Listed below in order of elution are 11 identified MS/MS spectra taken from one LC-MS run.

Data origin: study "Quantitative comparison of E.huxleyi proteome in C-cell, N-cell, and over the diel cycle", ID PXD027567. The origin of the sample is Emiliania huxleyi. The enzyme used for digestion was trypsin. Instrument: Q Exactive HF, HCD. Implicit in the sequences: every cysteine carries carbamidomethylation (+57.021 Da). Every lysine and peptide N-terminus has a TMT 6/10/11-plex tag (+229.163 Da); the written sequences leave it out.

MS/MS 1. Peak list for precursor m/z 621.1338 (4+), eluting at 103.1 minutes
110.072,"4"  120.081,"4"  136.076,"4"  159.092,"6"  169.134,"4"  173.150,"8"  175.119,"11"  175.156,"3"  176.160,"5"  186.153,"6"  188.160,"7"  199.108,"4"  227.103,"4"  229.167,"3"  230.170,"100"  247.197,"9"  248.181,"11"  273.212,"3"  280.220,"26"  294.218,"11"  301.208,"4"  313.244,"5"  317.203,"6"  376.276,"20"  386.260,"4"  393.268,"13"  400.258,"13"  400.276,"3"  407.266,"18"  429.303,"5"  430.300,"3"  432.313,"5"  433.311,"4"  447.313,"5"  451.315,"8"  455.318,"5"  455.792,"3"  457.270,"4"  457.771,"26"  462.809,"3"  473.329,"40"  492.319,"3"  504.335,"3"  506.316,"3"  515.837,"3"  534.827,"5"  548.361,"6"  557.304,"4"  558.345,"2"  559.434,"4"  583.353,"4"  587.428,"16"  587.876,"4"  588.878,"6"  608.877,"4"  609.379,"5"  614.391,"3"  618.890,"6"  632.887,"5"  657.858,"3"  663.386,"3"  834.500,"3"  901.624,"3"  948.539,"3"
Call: KPEPTGPVWEAKPK with an M+1 precursor
Assignment confidence: 99%
Chemical formula: C105[13C]16H194N22[15N]4O28
Monoisotopic mass: 2479.4974 Da
Residues whose order the peaks leave open: P2-E3, A11-K12
Interpreted peaks: 159.092 -> imm W, 230.170 -> tag ion, 294.218 -> b1++, 376.276 -> y1, 407.266 -> b3++, 451.315 -> y4++, 455.318 -> y2-H2O, 455.792 -> b4++, 473.329 -> y2, 506.316 -> b5++, 515.837 -> y5++, 534.827 -> b6++, 558.345 -> int. EAK, 559.434 -> a1, 583.353 -> b7++, 587.428 -> b1, 608.877 -> y6++, 609.379 -> y6++ 13C, 632.887 -> b8++, 834.500 -> y11++, 901.624 -> y4

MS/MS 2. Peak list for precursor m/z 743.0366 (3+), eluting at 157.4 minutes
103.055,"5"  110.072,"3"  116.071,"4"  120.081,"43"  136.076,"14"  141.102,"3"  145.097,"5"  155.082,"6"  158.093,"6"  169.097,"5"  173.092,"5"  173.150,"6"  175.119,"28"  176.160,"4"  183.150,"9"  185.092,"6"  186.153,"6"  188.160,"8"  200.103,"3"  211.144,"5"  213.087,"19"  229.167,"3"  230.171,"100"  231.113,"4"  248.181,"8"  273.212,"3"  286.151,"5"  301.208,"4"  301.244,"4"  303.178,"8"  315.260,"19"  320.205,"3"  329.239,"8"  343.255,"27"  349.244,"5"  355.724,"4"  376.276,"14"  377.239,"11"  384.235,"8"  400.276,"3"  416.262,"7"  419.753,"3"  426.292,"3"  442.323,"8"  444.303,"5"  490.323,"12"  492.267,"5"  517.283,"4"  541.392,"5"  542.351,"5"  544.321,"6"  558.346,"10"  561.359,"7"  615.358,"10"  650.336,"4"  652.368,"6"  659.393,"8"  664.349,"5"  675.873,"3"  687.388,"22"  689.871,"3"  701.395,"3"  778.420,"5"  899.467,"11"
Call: LTNEPDFTADDYAQIQR with an M+1 precursor
Assignment confidence: 99%
Chemical formula: C94[13C]4H149N24[15N]O34
Monoisotopic mass: 2225.0803 Da
Residues whose order the peaks leave open: P5-D6, F7-D11
Interpreted peaks: 120.081 -> imm F, 136.076 -> imm Y, 158.093 -> y1-NH3, 175.119 -> y1, 230.171 -> tag ion, 286.151 -> y2-NH3, 303.178 -> y2, 315.260 -> a1, 343.255 -> b1, 416.262 -> y3, 426.292 -> b2-H2O, 444.303 -> b2, 544.321 -> y4, 558.346 -> b3, 615.358 -> y5, 659.393 -> a4, 687.388 -> b4, 778.420 -> y6, 899.467 -> b6

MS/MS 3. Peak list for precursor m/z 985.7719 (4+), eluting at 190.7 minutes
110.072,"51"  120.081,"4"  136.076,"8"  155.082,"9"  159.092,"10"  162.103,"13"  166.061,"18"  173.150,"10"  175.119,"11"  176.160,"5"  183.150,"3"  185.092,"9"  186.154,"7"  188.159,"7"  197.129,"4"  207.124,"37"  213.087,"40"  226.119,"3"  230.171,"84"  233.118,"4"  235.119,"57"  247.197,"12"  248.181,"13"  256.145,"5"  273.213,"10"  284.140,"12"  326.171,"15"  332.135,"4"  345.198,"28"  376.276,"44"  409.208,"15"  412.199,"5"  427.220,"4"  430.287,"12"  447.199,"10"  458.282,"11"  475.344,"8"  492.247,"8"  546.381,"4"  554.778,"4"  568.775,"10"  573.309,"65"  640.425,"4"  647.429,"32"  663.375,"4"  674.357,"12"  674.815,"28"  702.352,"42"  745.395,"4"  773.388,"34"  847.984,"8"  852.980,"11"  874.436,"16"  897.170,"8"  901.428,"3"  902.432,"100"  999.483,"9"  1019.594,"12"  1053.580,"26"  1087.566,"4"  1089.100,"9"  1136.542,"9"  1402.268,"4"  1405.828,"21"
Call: DLDEAEPHPDLTTVAPWQPLPRPDSAVDTAVK with an M+1 precursor
Assignment confidence: 99%
Chemical formula: C170[13C]8H278N42[15N]2O56
Monoisotopic mass: 3938.0467 Da
Residues whose order the peaks leave open: P9-D10, L11-V14, P16-Q18, P19-D24, S25-D28
Interpreted peaks: 110.072 -> imm H, 159.092 -> imm W, 185.092 -> int. PD-CO, 207.124 -> int. PH-CO, 213.087 -> int. PD, 226.119 -> int. QP, 230.171 -> tag ion, 235.119 -> int. PH, 256.145 -> int. PW-CO, 284.140 -> int. PW, 326.171 -> int. PDL, 345.198 -> b1, 376.276 -> y1, 412.199 -> int. PWQ, 427.220 -> int. PDLT, 430.287 -> a2, 447.199 -> int. PHPD, 458.282 -> b2, 475.344 -> y2, 546.381 -> y3, 568.775 -> b8++, 573.309 -> b3, 647.429 -> y4, 674.357 -> a4, 674.815 -> b10++, 702.352 -> b4, 745.395 -> a5, 773.388 -> b5, 847.984 -> y14++, 874.436 -> a6, 902.432 -> b6, 999.483 -> b7, 1019.594 -> y8, 1053.580 -> y17++, 1089.100 -> y18++, 1136.542 -> b8, 1402.268 -> y24++

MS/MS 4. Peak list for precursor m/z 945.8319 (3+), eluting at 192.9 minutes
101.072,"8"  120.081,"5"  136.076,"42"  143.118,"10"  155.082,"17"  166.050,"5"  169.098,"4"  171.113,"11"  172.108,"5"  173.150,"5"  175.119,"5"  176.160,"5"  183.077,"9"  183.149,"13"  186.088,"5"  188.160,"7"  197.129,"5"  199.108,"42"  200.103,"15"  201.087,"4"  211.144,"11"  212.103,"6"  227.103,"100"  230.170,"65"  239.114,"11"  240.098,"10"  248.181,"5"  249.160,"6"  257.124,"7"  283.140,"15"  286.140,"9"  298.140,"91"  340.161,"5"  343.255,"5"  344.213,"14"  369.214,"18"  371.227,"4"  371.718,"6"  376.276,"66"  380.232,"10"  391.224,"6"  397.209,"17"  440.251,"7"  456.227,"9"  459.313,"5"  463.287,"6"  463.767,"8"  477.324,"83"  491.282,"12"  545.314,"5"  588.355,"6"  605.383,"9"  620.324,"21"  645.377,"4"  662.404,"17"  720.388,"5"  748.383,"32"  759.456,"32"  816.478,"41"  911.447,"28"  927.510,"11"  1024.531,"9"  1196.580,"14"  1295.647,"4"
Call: NFEQYLGDVPEAVAQQGPGQTK with an M+1 precursor
Assignment confidence: 99%
Chemical formula: C120[13C]8H198N30[15N]2O40
Monoisotopic mass: 2833.4652 Da
Residues whose order the peaks leave open: G7-D8, P10-Q16
Interpreted peaks: 101.072 -> imm Q, 120.081 -> imm F, 136.076 -> imm Y, 143.118 -> int. LG-CO, 155.082 -> int. GP, 171.113 -> int. LG, 172.108 -> int. AQ-CO, 183.077 -> int. EA-H2O, 186.088 -> int. QG, 197.129 -> int. VP, 199.108 -> int. PE-CO, 200.103 -> int. AQ, 201.087 -> int. EA, 212.103 -> int. GPG, 227.103 -> int. PE, 230.170 -> tag ion, 257.124 -> int. QQ, 283.140 -> int. QGP, 286.140 -> int. LGD, 298.140 -> int. PEA, 340.161 -> int. QGPG, 344.213 -> b1, 371.227 -> y5-H2O++, 371.718 -> y5-NH3++, 376.276 -> y1, 380.232 -> y5++, 397.209 -> int. VPEA, 459.313 -> y2-H2O, 463.287 -> a2, 463.767 -> y7-H2O++, 477.324 -> y2, 491.282 -> b2, 588.355 -> y3-NH3, 605.383 -> y3, 620.324 -> b3, 645.377 -> y4-NH3, 662.404 -> y4, 720.388 -> a4, 748.383 -> b4, 759.456 -> y5, 816.478 -> y6, 911.447 -> b5, 927.510 -> y7-NH3, 1024.531 -> b6, 1196.580 -> b8, 1295.647 -> b9

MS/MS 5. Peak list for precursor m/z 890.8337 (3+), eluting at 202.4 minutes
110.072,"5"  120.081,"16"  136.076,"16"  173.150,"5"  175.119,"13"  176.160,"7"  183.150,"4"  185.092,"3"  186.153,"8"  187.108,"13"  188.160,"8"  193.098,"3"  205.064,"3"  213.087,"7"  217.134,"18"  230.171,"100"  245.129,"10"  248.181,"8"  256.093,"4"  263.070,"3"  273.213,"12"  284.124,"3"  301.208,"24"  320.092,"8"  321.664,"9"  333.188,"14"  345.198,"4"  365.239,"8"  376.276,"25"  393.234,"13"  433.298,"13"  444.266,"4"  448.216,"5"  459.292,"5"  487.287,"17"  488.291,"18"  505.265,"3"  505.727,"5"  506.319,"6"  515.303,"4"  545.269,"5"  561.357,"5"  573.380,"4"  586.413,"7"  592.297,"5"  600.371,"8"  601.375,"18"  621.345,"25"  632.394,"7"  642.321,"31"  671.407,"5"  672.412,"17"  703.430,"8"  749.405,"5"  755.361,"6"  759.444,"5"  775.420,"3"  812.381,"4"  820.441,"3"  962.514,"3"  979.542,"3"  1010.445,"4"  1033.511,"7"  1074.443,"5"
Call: YLDQAAALKEEFEAAQGK with an M+1 precursor
Assignment confidence: 99%
Chemical formula: C112[13C]12H196N25[15N]3O36
Monoisotopic mass: 2668.4681 Da
Residues whose order the peaks leave open: L8-E11, F12-E13
Interpreted peaks: 120.081 -> imm F, 136.076 -> imm Y, 230.171 -> tag ion, 365.239 -> a1, 376.276 -> y1, 393.234 -> b1, 433.298 -> y2, 506.319 -> b2, 561.357 -> y3, 621.345 -> b3, 632.394 -> y4, 703.430 -> y5, 749.405 -> b4, 820.441 -> b5, 962.514 -> b7, 979.542 -> y7

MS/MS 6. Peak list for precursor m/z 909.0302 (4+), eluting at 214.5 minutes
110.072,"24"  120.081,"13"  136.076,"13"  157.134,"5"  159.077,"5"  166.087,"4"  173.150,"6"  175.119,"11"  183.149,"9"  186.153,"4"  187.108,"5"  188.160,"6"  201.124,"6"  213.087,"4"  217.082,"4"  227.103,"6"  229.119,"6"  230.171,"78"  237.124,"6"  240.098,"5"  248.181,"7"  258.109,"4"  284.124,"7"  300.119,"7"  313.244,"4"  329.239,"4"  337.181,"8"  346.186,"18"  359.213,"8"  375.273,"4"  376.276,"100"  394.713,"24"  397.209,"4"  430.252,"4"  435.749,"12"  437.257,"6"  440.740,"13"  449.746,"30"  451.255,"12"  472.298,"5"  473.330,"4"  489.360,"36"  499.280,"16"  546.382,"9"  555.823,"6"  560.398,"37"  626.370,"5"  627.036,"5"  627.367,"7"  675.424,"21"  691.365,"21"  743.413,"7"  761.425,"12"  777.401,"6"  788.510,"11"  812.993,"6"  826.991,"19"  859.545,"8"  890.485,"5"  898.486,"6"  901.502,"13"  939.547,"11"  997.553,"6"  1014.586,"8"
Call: ELTTSHVLQGKPGAPEGIATLDVAIDALK with an M+1 precursor
Assignment confidence: 99%
Chemical formula: C154[13C]12H278N37[15N]3O49
Monoisotopic mass: 3631.0805 Da
Residues whose order the peaks leave open: T3-S5, Q9-K11, P12-A14, P15-V23
Interpreted peaks: 110.072 -> imm H, 201.124 -> int. LD-CO, 227.103 -> int. PE, 229.119 -> int. LD, 230.171 -> tag ion, 284.124 -> int. PEG, 359.213 -> b1, 376.276 -> y1, 397.209 -> int. PEGI, 440.740 -> b6-H2O++, 449.746 -> b6++, 472.298 -> b2, 489.360 -> y2, 499.280 -> b7++, 555.823 -> b8++, 560.398 -> y3, 675.424 -> y4, 743.413 -> b5-H2O, 761.425 -> b5, 788.510 -> y5, 826.991 -> b11++, 859.545 -> y6, 898.486 -> b6, 939.547 -> b14++, 997.553 -> b7

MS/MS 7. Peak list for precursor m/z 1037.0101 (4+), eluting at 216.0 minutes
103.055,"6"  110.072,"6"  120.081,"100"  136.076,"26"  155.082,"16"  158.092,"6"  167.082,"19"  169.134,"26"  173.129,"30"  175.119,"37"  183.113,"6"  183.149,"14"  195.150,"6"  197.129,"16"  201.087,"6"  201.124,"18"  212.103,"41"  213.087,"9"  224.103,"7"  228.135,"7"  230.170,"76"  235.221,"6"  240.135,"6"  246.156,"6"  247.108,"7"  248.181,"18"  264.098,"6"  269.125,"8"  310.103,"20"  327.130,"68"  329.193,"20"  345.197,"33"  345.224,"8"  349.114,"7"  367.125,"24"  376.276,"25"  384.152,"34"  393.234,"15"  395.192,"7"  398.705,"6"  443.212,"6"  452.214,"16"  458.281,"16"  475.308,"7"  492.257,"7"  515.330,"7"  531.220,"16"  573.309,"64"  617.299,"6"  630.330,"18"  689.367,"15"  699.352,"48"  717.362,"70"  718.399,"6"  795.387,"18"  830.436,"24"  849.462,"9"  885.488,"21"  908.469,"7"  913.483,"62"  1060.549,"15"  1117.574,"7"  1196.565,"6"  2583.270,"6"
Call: DLDGSPVFGPNDLSLEYAEDGTVAGVVNHDGEEAVVAR with an M+2 precursor
Assignment confidence: 90%
Chemical formula: C176[13C]4H277N46[15N]O65
Monoisotopic mass: 4141.9919 Da
Residues whose order the peaks leave open: P6-V7, P10-V27, N28-D30, G31-E33, A34-V35
Interpreted peaks: 110.072 -> imm H, 120.081 -> imm F, 136.076 -> imm Y, 155.082 -> int. GP, 158.092 -> y1-NH3, 169.134 -> int. PV-CO, 173.129 -> int. LS-CO, 175.119 -> y1, 183.113 -> int. LS-H2O, 197.129 -> int. PV, 201.087 -> int. AE, 201.124 -> int. LS, 212.103 -> int. PN, 228.135 -> int. VAG, 230.170 -> tag ion, 246.156 -> y2, 269.125 -> int. GPN, 327.130 -> int. PND, 345.197 -> b1, 345.224 -> y3, 384.152 -> int. GPND, 458.281 -> b2, 515.330 -> y5, 573.309 -> b3, 630.330 -> b4, 689.367 -> a5, 699.352 -> b5-H2O, 717.362 -> b5, 830.436 -> y8, 885.488 -> a7, 913.483 -> b7, 1060.549 -> b8, 1117.574 -> b9, 1196.565 -> y11

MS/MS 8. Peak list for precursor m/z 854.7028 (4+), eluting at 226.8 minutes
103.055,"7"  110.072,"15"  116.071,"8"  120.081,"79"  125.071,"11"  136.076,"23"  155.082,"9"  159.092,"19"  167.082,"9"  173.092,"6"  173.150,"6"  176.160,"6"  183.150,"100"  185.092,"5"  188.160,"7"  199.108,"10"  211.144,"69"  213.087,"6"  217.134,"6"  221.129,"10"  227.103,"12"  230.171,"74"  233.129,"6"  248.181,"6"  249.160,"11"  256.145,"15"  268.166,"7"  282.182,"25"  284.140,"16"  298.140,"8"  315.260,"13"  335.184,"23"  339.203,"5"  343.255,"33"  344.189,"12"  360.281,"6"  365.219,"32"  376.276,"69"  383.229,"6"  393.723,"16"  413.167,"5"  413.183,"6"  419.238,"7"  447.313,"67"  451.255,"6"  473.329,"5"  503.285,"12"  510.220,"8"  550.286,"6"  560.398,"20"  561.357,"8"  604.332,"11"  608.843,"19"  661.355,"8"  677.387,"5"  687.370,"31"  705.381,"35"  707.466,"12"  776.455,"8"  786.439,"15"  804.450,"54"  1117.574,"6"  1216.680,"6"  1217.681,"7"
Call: LCTTVPLATFGPWEEAGHPPEADFLAK with an M+3 precursor
Assignment confidence: 90%
Chemical formula: C152[13C]8H240N34[15N]2O44S
Monoisotopic mass: 3411.7579 Da
Residues whose order the peaks leave open: P6-H18, P19-D23
Interpreted peaks: 110.072 -> imm H, 120.081 -> imm F, 155.082 -> int. GP, 159.092 -> imm W, 173.092 -> int. AT, 183.150 -> int. PL-CO, 199.108 -> int. PE-CO, 211.144 -> int. PL, 227.103 -> int. PE, 230.171 -> tag ion, 256.145 -> int. PW-CO, 282.182 -> int. PLA, 284.140 -> int. PW, 298.140 -> int. PEA, 315.260 -> a1, 343.255 -> b1, 376.276 -> y1, 383.229 -> int. PLAT, 413.167 -> int. PEAD, 413.183 -> int. PWE, 447.313 -> y2, 503.285 -> b2, 510.220 -> int. PPEAD, 560.398 -> y3, 604.332 -> b3, 608.843 -> y9++, 677.387 -> a4, 687.370 -> b4-H2O, 705.381 -> b4, 707.466 -> y4, 776.455 -> a5, 786.439 -> b5-H2O, 804.450 -> b5, 1216.680 -> y9, 1217.681 -> y9 13C

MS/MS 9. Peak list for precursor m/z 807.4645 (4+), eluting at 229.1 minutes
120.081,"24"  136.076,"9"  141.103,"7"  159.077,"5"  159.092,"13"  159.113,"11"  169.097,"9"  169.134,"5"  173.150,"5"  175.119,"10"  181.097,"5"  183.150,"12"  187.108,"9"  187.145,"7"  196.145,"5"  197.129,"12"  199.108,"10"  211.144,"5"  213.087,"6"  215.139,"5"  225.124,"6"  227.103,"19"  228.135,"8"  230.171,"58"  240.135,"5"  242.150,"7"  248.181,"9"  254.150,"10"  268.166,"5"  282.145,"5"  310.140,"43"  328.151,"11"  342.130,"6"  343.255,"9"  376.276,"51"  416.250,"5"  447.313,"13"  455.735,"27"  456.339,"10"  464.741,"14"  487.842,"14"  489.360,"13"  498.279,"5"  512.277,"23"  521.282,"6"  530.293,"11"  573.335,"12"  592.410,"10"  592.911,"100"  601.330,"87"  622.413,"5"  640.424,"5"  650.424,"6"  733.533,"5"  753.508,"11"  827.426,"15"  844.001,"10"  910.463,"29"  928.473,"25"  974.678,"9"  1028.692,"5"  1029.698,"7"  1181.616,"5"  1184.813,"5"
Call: WGGAPETLASVQLGSGWDPLGALKK with an M+1 precursor
Assignment confidence: 90%
Chemical formula: C140[13C]12H240N33[15N]3O40
Monoisotopic mass: 3224.8166 Da
Residues whose order the peaks leave open: P5-E6, L8-L13, G14-W17, P19-L20, G21-L23
Interpreted peaks: 141.103 -> int. AP-CO, 159.077 -> int. AS, 159.092 -> imm W, 159.113 -> int. SV-CO, 169.097 -> int. AP, 183.150 -> int. PL-CO, 187.108 -> int. SV, 187.145 -> int. TL-CO, 197.129 -> int. TL-H2O, 199.108 -> int. PE-CO, 211.144 -> int. PL, 213.087 -> int. DP, 215.139 -> int. TL, 227.103 -> int. PE, 228.135 -> int. VQ, 230.171 -> tag ion, 242.150 -> int. QL, 268.166 -> int. PLG, 310.140 -> int. PET-H2O, 328.151 -> int. PET, 376.276 -> y1, 416.250 -> b1, 487.842 -> y5++, 512.277 -> b3-H2O, 530.293 -> b3, 573.335 -> a4, 592.911 -> y7++, 601.330 -> b4, 650.424 -> y8++, 733.533 -> y2, 827.426 -> b6, 844.001 -> y12++, 910.463 -> b7-H2O, 928.473 -> b7, 974.678 -> y5, 1181.616 -> b10-H2O, 1184.813 -> y7

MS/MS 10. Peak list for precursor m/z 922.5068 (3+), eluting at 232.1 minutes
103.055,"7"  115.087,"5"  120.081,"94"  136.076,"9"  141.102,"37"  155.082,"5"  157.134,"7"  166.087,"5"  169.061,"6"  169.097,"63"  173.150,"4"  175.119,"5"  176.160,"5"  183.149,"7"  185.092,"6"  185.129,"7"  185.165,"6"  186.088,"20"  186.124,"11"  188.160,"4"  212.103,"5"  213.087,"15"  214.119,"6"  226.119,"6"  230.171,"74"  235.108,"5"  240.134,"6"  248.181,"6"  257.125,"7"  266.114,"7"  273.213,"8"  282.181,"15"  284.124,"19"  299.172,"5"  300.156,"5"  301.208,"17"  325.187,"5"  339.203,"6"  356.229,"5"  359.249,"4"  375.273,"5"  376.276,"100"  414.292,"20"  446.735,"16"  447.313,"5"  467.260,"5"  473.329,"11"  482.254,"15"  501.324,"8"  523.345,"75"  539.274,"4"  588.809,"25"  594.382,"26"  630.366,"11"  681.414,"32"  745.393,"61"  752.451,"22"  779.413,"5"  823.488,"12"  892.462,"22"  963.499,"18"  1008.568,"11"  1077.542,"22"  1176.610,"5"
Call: ALSEDFANVLADPALGQAASAFK with an M+1 precursor
Assignment confidence: 99%
Chemical formula: C119[13C]8H200N28[15N]2O38
Monoisotopic mass: 2763.4849 Da
Residues whose order the peaks leave open: L10-L15, G16-Q17
Interpreted peaks: 120.081 -> imm F, 141.102 -> int. PA-CO, 157.134 -> int. LA-CO, 169.097 -> int. PA, 185.092 -> int. DP-CO, 185.129 -> int. LA, 186.088 -> int. AN, 186.124 -> int. NV-CO, 213.087 -> int. DP, 214.119 -> int. NV, 230.171 -> tag ion, 257.125 -> int. GQA, 273.213 -> a1, 282.181 -> int. PAL, 284.124 -> int. ADP, 299.172 -> int. LGQ, 300.156 -> int. LAD, 301.208 -> b1, 339.203 -> int. PALG, 359.249 -> y1-NH3, 376.276 -> y1, 414.292 -> b2, 467.260 -> int. PALGQ, 473.329 -> a3, 501.324 -> b3, 523.345 -> y2, 594.382 -> y3, 630.366 -> b4, 681.414 -> y4, 745.393 -> b5, 752.451 -> y5, 823.488 -> y6, 892.462 -> b6, 963.499 -> b7, 1008.568 -> y8, 1077.542 -> b8, 1176.610 -> b9

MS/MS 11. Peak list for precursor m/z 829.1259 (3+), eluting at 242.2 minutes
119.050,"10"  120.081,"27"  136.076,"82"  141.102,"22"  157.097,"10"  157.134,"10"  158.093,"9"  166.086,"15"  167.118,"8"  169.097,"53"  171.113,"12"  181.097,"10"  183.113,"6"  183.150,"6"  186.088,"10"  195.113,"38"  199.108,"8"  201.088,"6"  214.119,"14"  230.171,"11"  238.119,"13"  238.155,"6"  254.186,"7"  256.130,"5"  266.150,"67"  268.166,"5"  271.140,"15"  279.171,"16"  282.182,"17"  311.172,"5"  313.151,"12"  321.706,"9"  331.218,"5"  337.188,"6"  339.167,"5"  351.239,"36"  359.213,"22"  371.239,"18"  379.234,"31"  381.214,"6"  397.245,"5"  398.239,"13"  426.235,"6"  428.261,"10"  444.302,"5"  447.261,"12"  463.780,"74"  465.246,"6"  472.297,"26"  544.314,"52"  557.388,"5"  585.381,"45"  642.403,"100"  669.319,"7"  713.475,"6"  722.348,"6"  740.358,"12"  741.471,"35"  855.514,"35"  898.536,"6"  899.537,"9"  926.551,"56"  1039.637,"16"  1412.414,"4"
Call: ELLGVNALYPTGGLGGEAPPAIF
Assignment confidence: 99%
Chemical formula: C113[13C]4H182N25[15N]O33
Monoisotopic mass: 2484.3467 Da
Residues whose order the peaks leave open: Y9-A18, P20-A21
Interpreted peaks: 120.081 -> imm F, 136.076 -> imm Y, 141.102 -> int. AP-CO, 157.097 -> int. GV, 158.093 -> int. NA-CO, 166.086 -> y1, 167.118 -> int. PP-CO, 169.097 -> int. AP, 171.113 -> int. LG, 181.097 -> int. PT-H2O, 186.088 -> int. NA, 195.113 -> int. PP, 199.108 -> int. PT, 201.088 -> int. EA, 214.119 -> int. VN, 230.171 -> tag ion, 238.119 -> int. PTG-H2O, 256.130 -> int. PTG, 266.150 -> int. APP, 271.140 -> int. GVN, 279.171 -> y2, 282.182 -> int. PAI, 313.151 -> int. PTGG, 331.218 -> a1, 337.188 -> int. APPA, 359.213 -> b1, 379.234 -> int. PPAI, 398.239 -> int. VNAL, 426.235 -> int. PTGGL, 444.302 -> a2, 447.261 -> y4, 472.297 -> b2, 544.314 -> y5, 557.388 -> a3, 585.381 -> b3, 642.403 -> b4, 713.475 -> a5, 741.471 -> b5, 855.514 -> b6, 926.551 -> b7, 1039.637 -> b8